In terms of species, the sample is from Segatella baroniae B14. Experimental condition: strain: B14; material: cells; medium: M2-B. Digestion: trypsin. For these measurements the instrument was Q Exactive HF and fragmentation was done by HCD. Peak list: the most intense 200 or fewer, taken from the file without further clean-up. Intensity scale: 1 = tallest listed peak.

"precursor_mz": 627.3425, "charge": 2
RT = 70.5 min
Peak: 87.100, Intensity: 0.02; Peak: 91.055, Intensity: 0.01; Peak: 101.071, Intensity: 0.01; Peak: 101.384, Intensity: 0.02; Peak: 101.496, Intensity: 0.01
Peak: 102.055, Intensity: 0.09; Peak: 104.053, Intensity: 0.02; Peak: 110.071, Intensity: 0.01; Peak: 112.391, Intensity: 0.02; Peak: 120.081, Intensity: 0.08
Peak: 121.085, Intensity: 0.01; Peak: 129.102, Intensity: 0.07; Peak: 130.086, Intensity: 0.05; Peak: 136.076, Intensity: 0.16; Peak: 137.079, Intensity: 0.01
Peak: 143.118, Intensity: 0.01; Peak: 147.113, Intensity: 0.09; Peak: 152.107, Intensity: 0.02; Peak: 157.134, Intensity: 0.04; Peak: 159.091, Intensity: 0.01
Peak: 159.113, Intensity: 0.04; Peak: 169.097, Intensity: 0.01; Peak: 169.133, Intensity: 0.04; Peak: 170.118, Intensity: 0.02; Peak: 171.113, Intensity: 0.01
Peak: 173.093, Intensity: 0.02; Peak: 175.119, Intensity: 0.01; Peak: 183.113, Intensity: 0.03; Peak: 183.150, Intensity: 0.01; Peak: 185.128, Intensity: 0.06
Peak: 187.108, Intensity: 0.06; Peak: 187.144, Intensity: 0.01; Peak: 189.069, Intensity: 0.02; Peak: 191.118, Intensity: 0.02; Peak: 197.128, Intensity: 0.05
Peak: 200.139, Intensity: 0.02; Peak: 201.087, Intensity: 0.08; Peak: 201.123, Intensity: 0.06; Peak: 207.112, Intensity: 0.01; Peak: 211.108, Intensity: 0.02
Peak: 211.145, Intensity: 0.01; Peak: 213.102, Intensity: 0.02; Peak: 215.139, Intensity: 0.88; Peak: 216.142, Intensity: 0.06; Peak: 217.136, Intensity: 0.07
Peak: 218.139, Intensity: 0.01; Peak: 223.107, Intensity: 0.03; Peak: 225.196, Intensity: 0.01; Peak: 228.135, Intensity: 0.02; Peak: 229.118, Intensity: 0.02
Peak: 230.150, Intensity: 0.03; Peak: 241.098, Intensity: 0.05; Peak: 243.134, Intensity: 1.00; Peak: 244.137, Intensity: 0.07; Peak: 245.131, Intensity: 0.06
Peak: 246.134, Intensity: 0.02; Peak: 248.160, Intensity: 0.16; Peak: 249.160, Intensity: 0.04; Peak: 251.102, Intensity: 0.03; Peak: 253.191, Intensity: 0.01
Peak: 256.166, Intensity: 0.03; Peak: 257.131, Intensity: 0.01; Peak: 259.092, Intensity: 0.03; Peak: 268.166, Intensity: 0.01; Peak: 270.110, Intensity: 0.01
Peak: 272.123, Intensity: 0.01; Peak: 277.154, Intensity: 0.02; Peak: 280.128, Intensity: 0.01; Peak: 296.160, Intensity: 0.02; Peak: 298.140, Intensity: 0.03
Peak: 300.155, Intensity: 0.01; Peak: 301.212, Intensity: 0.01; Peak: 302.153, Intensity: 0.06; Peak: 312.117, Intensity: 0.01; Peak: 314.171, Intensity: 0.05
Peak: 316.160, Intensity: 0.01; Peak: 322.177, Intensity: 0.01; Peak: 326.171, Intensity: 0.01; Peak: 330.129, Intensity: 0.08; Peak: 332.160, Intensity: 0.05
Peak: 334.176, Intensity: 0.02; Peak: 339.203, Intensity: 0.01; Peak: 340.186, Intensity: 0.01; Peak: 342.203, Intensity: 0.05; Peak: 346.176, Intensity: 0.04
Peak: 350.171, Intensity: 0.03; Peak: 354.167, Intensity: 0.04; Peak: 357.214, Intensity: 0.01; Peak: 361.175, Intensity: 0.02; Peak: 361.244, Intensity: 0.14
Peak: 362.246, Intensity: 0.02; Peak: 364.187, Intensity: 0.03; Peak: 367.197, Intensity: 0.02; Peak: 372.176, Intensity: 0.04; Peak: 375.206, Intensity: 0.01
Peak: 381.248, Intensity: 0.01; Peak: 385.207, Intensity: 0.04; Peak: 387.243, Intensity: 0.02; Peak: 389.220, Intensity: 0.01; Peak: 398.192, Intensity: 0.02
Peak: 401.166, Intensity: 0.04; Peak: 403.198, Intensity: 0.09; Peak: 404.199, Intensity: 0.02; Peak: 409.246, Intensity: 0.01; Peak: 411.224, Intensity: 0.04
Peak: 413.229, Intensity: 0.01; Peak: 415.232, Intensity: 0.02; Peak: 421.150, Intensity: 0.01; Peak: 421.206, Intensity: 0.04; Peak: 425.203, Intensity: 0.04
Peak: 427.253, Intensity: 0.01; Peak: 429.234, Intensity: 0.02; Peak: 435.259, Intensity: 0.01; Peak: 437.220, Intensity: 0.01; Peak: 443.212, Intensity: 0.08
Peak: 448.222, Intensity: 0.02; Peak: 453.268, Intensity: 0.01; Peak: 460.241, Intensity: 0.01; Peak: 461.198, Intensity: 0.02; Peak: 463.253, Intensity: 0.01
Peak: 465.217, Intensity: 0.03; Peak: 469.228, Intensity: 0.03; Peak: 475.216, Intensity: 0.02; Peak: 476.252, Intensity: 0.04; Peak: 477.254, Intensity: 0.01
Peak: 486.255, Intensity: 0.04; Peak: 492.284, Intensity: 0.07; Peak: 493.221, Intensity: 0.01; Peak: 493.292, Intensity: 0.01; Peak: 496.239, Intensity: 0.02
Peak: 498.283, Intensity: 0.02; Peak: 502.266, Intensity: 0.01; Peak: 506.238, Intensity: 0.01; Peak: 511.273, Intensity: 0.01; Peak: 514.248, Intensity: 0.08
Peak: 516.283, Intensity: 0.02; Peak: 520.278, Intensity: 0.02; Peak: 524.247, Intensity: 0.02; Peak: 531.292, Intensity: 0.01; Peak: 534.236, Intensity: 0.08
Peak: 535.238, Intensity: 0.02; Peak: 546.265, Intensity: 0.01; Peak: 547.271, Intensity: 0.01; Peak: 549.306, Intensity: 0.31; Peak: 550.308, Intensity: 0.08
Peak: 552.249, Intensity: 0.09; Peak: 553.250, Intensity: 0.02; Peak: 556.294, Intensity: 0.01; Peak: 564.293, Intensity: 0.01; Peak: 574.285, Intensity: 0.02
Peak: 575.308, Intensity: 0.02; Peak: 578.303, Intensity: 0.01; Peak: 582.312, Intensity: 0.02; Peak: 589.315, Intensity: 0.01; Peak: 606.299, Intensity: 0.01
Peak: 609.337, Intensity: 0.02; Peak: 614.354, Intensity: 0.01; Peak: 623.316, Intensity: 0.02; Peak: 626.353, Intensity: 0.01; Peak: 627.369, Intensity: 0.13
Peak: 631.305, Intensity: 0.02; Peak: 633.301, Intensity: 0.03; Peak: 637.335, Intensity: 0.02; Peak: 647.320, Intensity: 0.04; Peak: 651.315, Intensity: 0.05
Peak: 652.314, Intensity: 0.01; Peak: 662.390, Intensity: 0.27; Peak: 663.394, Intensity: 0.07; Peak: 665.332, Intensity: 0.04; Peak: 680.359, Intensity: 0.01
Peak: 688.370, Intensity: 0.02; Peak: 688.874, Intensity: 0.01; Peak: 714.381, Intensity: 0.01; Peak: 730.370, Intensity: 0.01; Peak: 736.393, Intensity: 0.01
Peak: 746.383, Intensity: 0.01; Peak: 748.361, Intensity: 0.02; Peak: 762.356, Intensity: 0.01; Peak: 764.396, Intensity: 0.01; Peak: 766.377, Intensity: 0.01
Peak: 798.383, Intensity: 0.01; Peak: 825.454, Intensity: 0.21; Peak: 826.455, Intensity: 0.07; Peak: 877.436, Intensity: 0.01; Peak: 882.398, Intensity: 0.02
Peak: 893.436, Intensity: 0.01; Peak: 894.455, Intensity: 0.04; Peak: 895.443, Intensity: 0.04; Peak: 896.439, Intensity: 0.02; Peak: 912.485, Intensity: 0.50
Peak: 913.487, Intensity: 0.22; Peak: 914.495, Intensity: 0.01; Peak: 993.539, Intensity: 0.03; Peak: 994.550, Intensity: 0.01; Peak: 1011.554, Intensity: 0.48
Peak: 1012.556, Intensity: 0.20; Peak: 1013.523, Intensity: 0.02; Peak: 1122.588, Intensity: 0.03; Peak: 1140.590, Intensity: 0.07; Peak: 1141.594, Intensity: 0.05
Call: LEVSYLGMITK, confident, 99%
Calculated monoisotopic mass: 1252.6737 Da; Mass error: -2.6 ppm; Share of listed intensity explained: 68%; Bond coverage: 10 of 10; Taxon: Segatella baroniae; Order not fixed by the main ion series: none
Matched peaks: y1 147.113, y2 248.160, y3 361.244, y4 492.284, y5 549.306, y6 662.390, y7 825.454, y7 2+ 413.229, y8 912.485, y9 1011.554, y10 1140.590, b2 243.134, b3 342.203, b4 429.234, b8 893.436, y1-H2O 129.102, y1-NH3 130.086, y2-H2O 230.150, y5-H2O 531.292, y9-H2O 993.539, y10-H2O 1122.588, b4-H2O 411.224, b5-H2O 574.285, a2 215.139, internal LG-CO 143.118, internal VS-CO 159.113, internal VS-H2O 169.097, internal LG 171.113, internal VS 187.108, internal GM 189.069, internal EV-CO 201.123, internal EV-H2O 211.108, internal MI-CO 217.136, internal SY-CO 223.107, internal EV 229.118, internal MI 245.131, internal YL-CO 249.160, internal SY 251.102, internal YL 277.154, internal LGM 302.153, internal VSY-H2O 332.160, internal YLG 334.176, internal MIT 346.176, internal VSY 350.171, internal SYL 364.187, internal GMIT 403.198, internal SYLG 421.206, internal VSYL 463.253, internal YLGM 465.217, immonium E 102.055, immonium M 104.053, immonium Y 136.076, immonium Y 13C 137.079, a2 13C 216.142, internal MI-CO 13C 218.139, b2 13C 244.137, internal MI 13C 246.134, y3 13C 362.246, internal GMIT 13C 404.199, y4 13C 493.292, y5 13C 550.308, y6 13C 663.394, y7 13C 826.455, y8 13C 913.487, y8 13C2 914.495, y9-H2O 13C 994.550, y9 13C 1012.556, y10 13C 1141.594